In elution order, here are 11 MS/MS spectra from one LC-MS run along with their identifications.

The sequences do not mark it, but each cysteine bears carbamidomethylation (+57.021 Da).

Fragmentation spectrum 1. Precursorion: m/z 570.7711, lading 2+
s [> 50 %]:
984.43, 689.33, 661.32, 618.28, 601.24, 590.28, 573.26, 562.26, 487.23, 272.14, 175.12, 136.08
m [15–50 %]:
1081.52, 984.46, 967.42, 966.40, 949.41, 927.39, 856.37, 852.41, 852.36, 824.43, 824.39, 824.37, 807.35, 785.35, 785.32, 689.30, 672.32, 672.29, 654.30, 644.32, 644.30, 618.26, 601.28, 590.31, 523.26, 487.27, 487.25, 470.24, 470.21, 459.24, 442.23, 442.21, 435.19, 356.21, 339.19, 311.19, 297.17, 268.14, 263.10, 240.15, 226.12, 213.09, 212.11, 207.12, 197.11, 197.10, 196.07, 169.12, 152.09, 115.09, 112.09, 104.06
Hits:
  RGAAMMAYNR, secure
Chemical formula: C46H77N17O13S2
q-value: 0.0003
Ions assigned:
m/z 268.14: b_3-NH3
m/z 272.14: y_2-NH3
m/z 356.21: b_4
m/z 435.19: y_3-NH3
m/z 487.25: b_5
m/z 523.26: y_4
m/z 562.26: precursor-NH3++
m/z 618.28: b_6
m/z 654.30: y_5
m/z 672.29: b_7-NH3
m/z 689.33: b_7
m/z 785.35: y_6
m/z 856.37: y_7
m/z 949.41: b_9-NH3
m/z 967.42: y_9-NH3
m/z 984.43: y_9

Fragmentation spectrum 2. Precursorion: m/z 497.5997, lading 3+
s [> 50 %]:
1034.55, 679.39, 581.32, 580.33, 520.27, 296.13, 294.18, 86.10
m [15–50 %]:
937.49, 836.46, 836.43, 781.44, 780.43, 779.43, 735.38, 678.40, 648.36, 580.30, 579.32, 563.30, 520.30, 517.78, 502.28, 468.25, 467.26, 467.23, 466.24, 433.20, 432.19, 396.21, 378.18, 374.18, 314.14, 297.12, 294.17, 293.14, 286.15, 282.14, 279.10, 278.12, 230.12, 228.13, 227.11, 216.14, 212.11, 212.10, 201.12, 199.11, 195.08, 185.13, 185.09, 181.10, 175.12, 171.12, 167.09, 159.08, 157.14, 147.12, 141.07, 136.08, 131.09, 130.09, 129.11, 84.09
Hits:
  ASAINPTTSKPEFK, secure
Chemical formula: C66H107N17O22
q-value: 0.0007
Ions assigned:
m/z 141.07: b_2-H2O
m/z 212.10: b_3-H2O
m/z 212.11: y_3++
m/z 230.12: b_3
m/z 294.18: y_2
m/z 517.78: y_9++
m/z 520.27: y_4
m/z 836.46: y_7
m/z 937.49: y_8
m/z 1034.55: y_9

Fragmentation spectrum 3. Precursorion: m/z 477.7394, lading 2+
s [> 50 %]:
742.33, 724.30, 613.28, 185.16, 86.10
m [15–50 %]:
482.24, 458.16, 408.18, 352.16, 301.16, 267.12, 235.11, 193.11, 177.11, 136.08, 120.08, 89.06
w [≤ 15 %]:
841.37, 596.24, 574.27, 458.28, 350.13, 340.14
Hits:
  LVEMGYSR, secure
Chemical formula: C41H67N11O13S
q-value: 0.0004
Ions assigned:
m/z 185.16: a_2
m/z 408.18: y_3-NH3
m/z 482.24: y_4
m/z 596.24: y_5-NH3
m/z 613.28: y_5
m/z 724.30: y_6-H2O
m/z 742.33: y_6
m/z 841.37: y_7

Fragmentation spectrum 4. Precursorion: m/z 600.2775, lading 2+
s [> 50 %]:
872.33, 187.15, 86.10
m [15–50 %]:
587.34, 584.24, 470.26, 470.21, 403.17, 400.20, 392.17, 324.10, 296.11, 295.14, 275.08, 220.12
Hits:
  TLLCQNCYK, probable
Chemical formula: C50H82N14O16S2
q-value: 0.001
Ions assigned:
m/z 187.15: a_2
m/z 470.21: y_3
m/z 584.24: y_4
m/z 872.33: y_6

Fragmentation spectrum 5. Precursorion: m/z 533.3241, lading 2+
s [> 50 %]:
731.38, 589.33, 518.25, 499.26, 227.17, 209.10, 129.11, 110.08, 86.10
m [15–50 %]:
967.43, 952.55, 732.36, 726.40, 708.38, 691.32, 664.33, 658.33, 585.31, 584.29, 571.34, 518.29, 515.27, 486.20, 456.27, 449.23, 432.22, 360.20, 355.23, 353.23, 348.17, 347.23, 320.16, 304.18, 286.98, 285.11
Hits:
  LLLHANGSLK, secure
Chemical formula: C48H84N14O13
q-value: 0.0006
Ions assigned:
m/z 227.17: b_2
m/z 347.23: y_3
m/z 518.29: y_5
m/z 589.33: y_6
m/z 708.38: y_7-H2O
m/z 726.40: y_7
m/z 952.55: y_9

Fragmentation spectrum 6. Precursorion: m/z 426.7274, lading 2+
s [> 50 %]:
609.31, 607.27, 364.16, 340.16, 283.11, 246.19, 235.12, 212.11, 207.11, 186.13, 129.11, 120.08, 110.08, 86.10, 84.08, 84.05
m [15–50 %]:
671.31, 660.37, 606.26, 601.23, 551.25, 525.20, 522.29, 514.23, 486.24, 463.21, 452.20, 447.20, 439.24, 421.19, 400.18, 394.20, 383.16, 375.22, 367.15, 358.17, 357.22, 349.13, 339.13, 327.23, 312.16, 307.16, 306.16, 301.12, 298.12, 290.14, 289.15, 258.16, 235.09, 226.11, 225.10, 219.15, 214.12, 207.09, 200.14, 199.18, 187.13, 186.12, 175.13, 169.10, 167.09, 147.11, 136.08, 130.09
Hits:
  SGVSFEVK, probable
Chemical formula: C38H61N9O13
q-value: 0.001
Ions assigned:
m/z 130.09: y_1-NH3
m/z 147.11: y_1
m/z 246.19: y_2
m/z 357.22: y_3-H2O
m/z 375.22: y_3
m/z 522.29: y_4
m/z 607.27: b_6
m/z 609.31: y_5

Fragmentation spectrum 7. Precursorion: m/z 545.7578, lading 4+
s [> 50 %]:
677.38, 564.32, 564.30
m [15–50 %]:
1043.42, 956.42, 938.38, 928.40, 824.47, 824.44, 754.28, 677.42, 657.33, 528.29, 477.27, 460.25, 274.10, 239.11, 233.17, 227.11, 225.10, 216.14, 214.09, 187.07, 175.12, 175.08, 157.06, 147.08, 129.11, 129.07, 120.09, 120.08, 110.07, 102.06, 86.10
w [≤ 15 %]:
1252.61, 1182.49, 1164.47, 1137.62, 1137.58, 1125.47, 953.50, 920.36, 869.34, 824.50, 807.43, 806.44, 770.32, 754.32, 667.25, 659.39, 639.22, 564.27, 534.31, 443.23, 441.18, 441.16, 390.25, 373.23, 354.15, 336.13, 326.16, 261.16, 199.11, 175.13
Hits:
  SSGELESHTDSPEFISSSKR, probable
Chemical formula: C90H142N26O37
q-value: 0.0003
Ions assigned:
m/z 110.07: imm. H
m/z 157.06: b_2-H2O
m/z 175.12: y_1
m/z 274.10: internal-SGE
m/z 460.25: y_4-NH3
m/z 477.27: y_4
m/z 659.39: y_6-H2O
m/z 677.38: y_6
m/z 806.44: y_7-H2O
m/z 807.43: y_7-NH3
m/z 928.40: b_9
m/z 953.50: y_8
m/z 1043.42: b_10
m/z 1137.58: y_10
m/z 1252.61: y_11

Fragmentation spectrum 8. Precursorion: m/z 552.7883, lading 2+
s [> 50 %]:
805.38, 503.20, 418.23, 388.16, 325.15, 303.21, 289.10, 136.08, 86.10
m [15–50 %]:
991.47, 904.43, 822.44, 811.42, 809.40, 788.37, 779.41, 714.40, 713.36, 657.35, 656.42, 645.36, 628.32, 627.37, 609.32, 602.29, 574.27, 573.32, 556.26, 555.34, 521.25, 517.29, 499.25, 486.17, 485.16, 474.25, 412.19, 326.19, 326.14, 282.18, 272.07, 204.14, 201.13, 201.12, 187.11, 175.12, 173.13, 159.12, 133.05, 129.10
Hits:
  LSVCQVDVGK, secure
Chemical formula: C46H81N13O16S
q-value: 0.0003
Ions assigned:
m/z 201.12: b_2
m/z 204.14: y_2
m/z 282.18: b_3-H2O
m/z 303.21: y_3
m/z 388.16: internal-VCQ
m/z 418.23: y_4
m/z 517.29: y_5
m/z 628.32: y_6-NH3
m/z 645.36: y_6
m/z 788.37: y_7-NH3
m/z 805.38: y_7
m/z 904.43: y_8
m/z 991.47: y_9

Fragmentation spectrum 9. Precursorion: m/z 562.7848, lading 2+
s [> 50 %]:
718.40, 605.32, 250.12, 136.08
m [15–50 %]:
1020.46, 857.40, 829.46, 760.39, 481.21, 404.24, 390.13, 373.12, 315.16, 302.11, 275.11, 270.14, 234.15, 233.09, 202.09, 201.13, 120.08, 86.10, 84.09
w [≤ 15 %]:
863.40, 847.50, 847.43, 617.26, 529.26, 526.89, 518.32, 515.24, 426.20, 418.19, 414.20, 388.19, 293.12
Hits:
  NYELSNLGSK, probable
Chemical formula: C48H77N13O18
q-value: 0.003
Ions assigned:
m/z 86.10: imm. L/I
m/z 234.15: y_2
m/z 250.12: a_2
m/z 390.13: b_3-NH3
m/z 404.24: y_4
m/z 605.32: y_6
m/z 718.40: y_7

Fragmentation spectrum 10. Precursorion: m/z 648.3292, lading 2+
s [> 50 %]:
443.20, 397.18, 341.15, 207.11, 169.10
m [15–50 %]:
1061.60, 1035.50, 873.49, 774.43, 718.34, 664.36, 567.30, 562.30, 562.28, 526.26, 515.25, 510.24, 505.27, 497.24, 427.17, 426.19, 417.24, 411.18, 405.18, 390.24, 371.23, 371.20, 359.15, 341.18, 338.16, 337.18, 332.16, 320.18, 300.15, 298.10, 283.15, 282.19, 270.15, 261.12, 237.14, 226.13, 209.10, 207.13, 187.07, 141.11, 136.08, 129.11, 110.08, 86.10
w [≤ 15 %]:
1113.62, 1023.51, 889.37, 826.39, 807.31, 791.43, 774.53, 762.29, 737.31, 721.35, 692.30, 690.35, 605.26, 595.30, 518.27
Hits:
  SFSTVLVGDKDK, probable
Chemical formula: C57H94N14O20
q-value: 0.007
Ions assigned:
m/z 207.11: a_2
m/z 390.24: y_3
m/z 405.18: b_4-H2O
m/z 562.28: y_5
m/z 774.43: y_7
m/z 791.43: b_8
m/z 873.49: y_8
m/z 1061.60: y_10

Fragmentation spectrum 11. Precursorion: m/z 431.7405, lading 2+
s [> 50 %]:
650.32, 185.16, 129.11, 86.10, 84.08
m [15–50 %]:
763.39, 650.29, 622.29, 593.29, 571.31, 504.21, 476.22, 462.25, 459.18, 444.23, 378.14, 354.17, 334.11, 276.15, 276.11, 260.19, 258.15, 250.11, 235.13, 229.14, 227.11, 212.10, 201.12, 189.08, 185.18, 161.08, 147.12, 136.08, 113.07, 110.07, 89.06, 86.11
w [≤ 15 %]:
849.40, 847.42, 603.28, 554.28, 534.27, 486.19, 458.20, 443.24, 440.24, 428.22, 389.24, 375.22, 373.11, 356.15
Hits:
  VLGMSDLK, secure
Chemical formula: C37H67N9O12S
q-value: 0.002
Ions assigned:
m/z 147.12: y_1
m/z 185.16: a_2
m/z 260.19: y_2
m/z 375.22: y_3
m/z 462.25: y_4
m/z 593.29: y_5
m/z 603.28: b_6
m/z 650.32: y_6
m/z 763.39: y_7

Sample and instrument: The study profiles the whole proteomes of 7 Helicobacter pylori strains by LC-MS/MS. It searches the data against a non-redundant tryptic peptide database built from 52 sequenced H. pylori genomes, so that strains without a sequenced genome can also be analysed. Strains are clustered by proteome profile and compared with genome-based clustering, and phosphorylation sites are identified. Conditions of this sample: organism: Helicobacter pylori. Cleaved with trypsin.